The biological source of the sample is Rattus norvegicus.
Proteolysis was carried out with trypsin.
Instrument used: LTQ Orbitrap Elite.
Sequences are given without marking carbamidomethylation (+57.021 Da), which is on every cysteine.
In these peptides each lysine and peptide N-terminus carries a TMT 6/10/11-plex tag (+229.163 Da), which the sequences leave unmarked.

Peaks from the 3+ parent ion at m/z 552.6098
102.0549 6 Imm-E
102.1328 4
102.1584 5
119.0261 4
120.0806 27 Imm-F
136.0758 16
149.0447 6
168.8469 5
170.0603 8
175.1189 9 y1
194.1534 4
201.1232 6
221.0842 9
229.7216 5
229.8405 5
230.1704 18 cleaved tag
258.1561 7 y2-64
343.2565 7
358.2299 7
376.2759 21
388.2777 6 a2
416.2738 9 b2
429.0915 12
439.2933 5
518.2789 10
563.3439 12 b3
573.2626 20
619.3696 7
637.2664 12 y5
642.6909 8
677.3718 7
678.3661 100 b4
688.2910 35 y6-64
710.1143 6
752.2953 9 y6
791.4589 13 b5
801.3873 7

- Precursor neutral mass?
  1654.808 Da; that is (m/z − 1.00728) times 3.

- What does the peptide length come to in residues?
  It contains 12 residues.

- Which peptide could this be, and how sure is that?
  SVFDILDGEEM[Oxidation]R
Posterior probability: 0.99

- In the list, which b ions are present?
  b2, b3, b4 and b5.

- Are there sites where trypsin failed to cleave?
  No missed cleavages.

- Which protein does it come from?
  Cap-specific mRNA (nucleoside-2'-O-)-methyltransferase 1 (Cmtr1, Q5U2Z5), residues 203 to 214.